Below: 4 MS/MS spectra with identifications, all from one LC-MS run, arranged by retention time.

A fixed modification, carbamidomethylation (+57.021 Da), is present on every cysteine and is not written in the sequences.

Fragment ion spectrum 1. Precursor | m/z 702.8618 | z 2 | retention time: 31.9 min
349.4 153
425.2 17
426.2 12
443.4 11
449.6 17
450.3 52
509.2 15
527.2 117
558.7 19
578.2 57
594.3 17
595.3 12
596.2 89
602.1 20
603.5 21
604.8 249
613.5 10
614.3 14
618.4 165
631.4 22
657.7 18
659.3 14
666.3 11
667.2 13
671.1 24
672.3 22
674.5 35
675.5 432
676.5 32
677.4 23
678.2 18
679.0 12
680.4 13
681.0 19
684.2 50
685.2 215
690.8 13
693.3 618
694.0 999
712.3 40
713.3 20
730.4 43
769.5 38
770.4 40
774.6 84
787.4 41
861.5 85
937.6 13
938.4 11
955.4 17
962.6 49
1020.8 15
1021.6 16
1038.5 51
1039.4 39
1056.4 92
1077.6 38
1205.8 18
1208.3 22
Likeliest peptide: QAQDTSVGPATPAR[Label:13C(6)]
Probability correct: 99%
Runners-up: nothing close
Modified residues: a heavy SILAC label on R14
Calculated mass: 1403.7100 Da
Protein match: Receptor-interacting serine/threonine-protein kinase 3 (Ripk3, Q9QZL0)
Protein's organism: Mus musculus
Precursor neutral mass: 1403.709 Da
Annotated peaks:
349.4 153 y3
425.2 17 unassigned
426.2 12 unassigned
443.4 11 unassigned
449.6 17 unassigned
450.3 52 y4
509.2 15 unassigned
527.2 117 b5-NH3
558.7 19 unassigned
578.2 57 unassigned
594.3 17 unassigned
595.3 12 unassigned
596.2 89 unassigned
602.1 20 unassigned
603.5 21 y12++
604.8 249 unassigned
613.5 10 unassigned
614.3 14 unassigned
618.4 165 y6
631.4 22 b6
657.7 18 unassigned
659.3 14 unassigned
666.3 11 unassigned
667.2 13 unassigned
671.1 24 unassigned
672.3 22 unassigned
674.5 35 unassigned
675.5 432 y7
676.5 32 y7 iso1
677.4 23 unassigned
678.2 18 unassigned
679.0 12 unassigned
680.4 13 unassigned
681.0 19 unassigned
684.2 50 unassigned
685.2 215 unassigned
690.8 13 unassigned
693.3 618 unassigned
694.0 999 parent-H2O++
712.3 40 b7-H2O
713.3 20 unassigned
730.4 43 b7
769.5 38 unassigned
770.4 40 b8-NH3
774.6 84 y8
787.4 41 b8
861.5 85 y9
937.6 13 unassigned
938.4 11 unassigned
955.4 17 unassigned
962.6 49 y10
1020.8 15 unassigned
1021.6 16 unassigned
1038.5 51 b11-H2O
1039.4 39 unassigned
1056.4 92 b11
1077.6 38 y11
1205.8 18 unassigned
1208.3 22 unassigned

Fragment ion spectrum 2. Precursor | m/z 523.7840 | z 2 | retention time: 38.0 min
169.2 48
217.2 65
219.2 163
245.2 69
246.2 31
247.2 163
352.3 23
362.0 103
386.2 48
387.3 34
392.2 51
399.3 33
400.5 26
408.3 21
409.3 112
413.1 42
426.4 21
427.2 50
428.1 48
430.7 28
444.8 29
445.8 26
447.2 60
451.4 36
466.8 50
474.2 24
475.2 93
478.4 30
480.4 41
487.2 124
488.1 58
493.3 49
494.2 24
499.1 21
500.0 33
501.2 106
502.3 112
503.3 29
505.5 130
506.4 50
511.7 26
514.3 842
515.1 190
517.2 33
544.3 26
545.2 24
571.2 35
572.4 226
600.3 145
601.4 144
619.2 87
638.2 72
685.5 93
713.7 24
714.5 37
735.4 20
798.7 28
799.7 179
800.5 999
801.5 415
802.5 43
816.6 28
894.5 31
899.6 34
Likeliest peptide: FVDLYGAQK[Label:13C(6)]
Probability correct: 99%
Runners-up: nothing close
Modified residues: a heavy SILAC label on K9
Calculated mass: 1045.5540 Da
Protein match: Trifunctional enzyme subunit alpha, mitochondrial (Hadha, Q8BMS1)
Protein's organism: Mus musculus
Precursor neutral mass: 1045.553 Da
Annotated peaks:
169.2 48 unassigned
217.2 65 unassigned
219.2 163 a2
245.2 69 unassigned
246.2 31 unassigned
247.2 163 b2
352.3 23 y3
362.0 103 unassigned
386.2 48 unassigned
387.3 34 unassigned
392.2 51 unassigned
399.3 33 unassigned
400.5 26 unassigned
408.3 21 unassigned
409.3 112 y4
413.1 42 unassigned
426.4 21 unassigned
427.2 50 unassigned
428.1 48 unassigned
430.7 28 unassigned
444.8 29 unassigned
445.8 26 unassigned
447.2 60 unassigned
451.4 36 unassigned
466.8 50 unassigned
474.2 24 unassigned
475.2 93 b4
478.4 30 unassigned
480.4 41 unassigned
487.2 124 unassigned
488.1 58 unassigned
493.3 49 unassigned
494.2 24 unassigned
499.1 21 unassigned
500.0 33 unassigned
501.2 106 unassigned
502.3 112 unassigned
503.3 29 unassigned
505.5 130 unassigned
506.4 50 unassigned
511.7 26 unassigned
514.3 842 parent-H2O++
515.1 190 unassigned
517.2 33 unassigned
544.3 26 unassigned
545.2 24 unassigned
571.2 35 unassigned
572.4 226 y5
600.3 145 unassigned
601.4 144 unassigned
619.2 87 unassigned
638.2 72 unassigned
685.5 93 y6
713.7 24 unassigned
714.5 37 unassigned
735.4 20 unassigned
798.7 28 unassigned
799.7 179 unassigned
800.5 999 y7
801.5 415 y7 iso1
802.5 43 unassigned
816.6 28 unassigned
894.5 31 b8
899.6 34 y8

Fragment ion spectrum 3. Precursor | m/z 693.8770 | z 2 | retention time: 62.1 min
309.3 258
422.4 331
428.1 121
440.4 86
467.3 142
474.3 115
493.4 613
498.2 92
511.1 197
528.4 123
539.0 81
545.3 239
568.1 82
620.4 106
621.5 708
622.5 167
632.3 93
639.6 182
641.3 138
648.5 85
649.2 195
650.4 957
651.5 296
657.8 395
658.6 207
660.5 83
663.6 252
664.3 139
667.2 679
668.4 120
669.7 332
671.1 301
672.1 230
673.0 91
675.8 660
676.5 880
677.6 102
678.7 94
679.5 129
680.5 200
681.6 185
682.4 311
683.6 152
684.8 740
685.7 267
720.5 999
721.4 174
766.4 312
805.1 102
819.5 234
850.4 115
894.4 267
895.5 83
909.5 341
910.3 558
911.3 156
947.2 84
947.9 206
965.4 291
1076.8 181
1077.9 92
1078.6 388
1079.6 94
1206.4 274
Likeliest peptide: FYEQVVQAIQR[Label:13C(6)]
Probability correct: 99%
Runners-up: nothing close
Modified residues: a heavy SILAC label on R11
Calculated mass: 1385.7399 Da
Protein match: Protein pelota homolog (Pelo, Q80X73)
Protein's organism: Mus musculus
Precursor neutral mass: 1385.739 Da
Annotated peaks:
309.3 258 y2
422.4 331 y3
428.1 121 unassigned
440.4 86 b3
467.3 142 unassigned
474.3 115 y8++
493.4 613 y4
498.2 92 unassigned
511.1 197 unassigned
528.4 123 unassigned
539.0 81 y9++
545.3 239 unassigned
568.1 82 b4
620.4 106 y10++
621.5 708 y5
622.5 167 y5 iso1
632.3 93 unassigned
639.6 182 unassigned
641.3 138 unassigned
648.5 85 unassigned
649.2 195 b5-H2O
650.4 957 unassigned
651.5 296 unassigned
657.8 395 unassigned
658.6 207 unassigned
660.5 83 unassigned
663.6 252 unassigned
664.3 139 unassigned
667.2 679 b5
668.4 120 b5 iso1
669.7 332 unassigned
671.1 301 unassigned
672.1 230 unassigned
673.0 91 unassigned
675.8 660 unassigned
676.5 880 unassigned
677.6 102 unassigned
678.7 94 unassigned
679.5 129 unassigned
680.5 200 unassigned
681.6 185 unassigned
682.4 311 unassigned
683.6 152 unassigned
684.8 740 parent-H2O++
685.7 267 unassigned
720.5 999 y6
721.4 174 y6 iso1
766.4 312 b6
805.1 102 unassigned
819.5 234 y7
850.4 115 unassigned
894.4 267 b7
895.5 83 b7 iso1
909.5 341 unassigned
910.3 558 unassigned
911.3 156 unassigned
947.2 84 unassigned
947.9 206 unassigned
965.4 291 b8
1076.8 181 y9
1077.9 92 y9 iso1
1078.6 388 b9
1079.6 94 b9 iso1
1206.4 274 unassigned

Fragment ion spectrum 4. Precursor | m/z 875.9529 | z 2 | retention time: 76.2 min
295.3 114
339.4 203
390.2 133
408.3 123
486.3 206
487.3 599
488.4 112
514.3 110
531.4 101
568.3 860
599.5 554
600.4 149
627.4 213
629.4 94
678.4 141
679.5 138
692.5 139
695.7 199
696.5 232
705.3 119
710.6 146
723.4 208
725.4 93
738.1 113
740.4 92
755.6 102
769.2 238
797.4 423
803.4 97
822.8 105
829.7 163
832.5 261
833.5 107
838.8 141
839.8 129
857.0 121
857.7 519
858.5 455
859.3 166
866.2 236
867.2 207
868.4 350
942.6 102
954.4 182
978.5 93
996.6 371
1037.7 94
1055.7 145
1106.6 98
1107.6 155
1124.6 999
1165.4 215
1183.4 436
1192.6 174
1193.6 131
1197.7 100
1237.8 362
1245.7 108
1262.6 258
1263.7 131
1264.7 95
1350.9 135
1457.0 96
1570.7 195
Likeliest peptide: WDVLIQQATQCLNR[Label:13C(6)]
Probability correct: 99%
Runners-up: nothing close
Modified residues: a heavy SILAC label on R14
Calculated mass: 1749.8928 Da
Protein match: Heterogeneous nuclear ribonucleoprotein U-like protein 1 (Hnrnpul1, Q8VDM6)
Protein's organism: Mus musculus
Precursor neutral mass: 1749.891 Da
Annotated peaks:
295.3 114 y2
339.4 203 unassigned
390.2 133 y3-H2O
408.3 123 y3
486.3 206 a4
487.3 599 unassigned
488.4 112 unassigned
514.3 110 b4
531.4 101 unassigned
568.3 860 y4
599.5 554 a5
600.4 149 unassigned
627.4 213 b5
629.4 94 unassigned
678.4 141 y5-H2O
679.5 138 unassigned
692.5 139 unassigned
695.7 199 unassigned
696.5 232 y5
705.3 119 unassigned
710.6 146 unassigned
723.4 208 unassigned
725.4 93 y12++
738.1 113 unassigned
740.4 92 unassigned
755.6 102 b6
769.2 238 unassigned
797.4 423 y6
803.4 97 unassigned
822.8 105 unassigned
829.7 163 unassigned
832.5 261 unassigned
833.5 107 unassigned
838.8 141 unassigned
839.8 129 unassigned
857.0 121 unassigned
857.7 519 unassigned
858.5 455 unassigned
859.3 166 unassigned
866.2 236 unassigned
867.2 207 unassigned
868.4 350 y7
942.6 102 unassigned
954.4 182 b8
978.5 93 y8-H2O
996.6 371 y8
1037.7 94 b9-H2O
1055.7 145 b9
1106.6 98 y9-H2O
1107.6 155 y9-NH3
1124.6 999 y9
1165.4 215 unassigned
1183.4 436 b10
1192.6 174 unassigned
1193.6 131 unassigned
1197.7 100 unassigned
1237.8 362 y10
1245.7 108 unassigned
1262.6 258 unassigned
1263.7 131 unassigned
1264.7 95 unassigned
1350.9 135 y11
1457.0 96 unassigned
1570.7 195 b13

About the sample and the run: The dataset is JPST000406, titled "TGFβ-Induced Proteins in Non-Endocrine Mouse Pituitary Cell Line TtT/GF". The biological material was derived from Mus musculus. Enzyme used for proteolysis: trypsin. Spectra from LTQ Orbitrap. The fragment scans are low resolution (about ±0.5 m/z).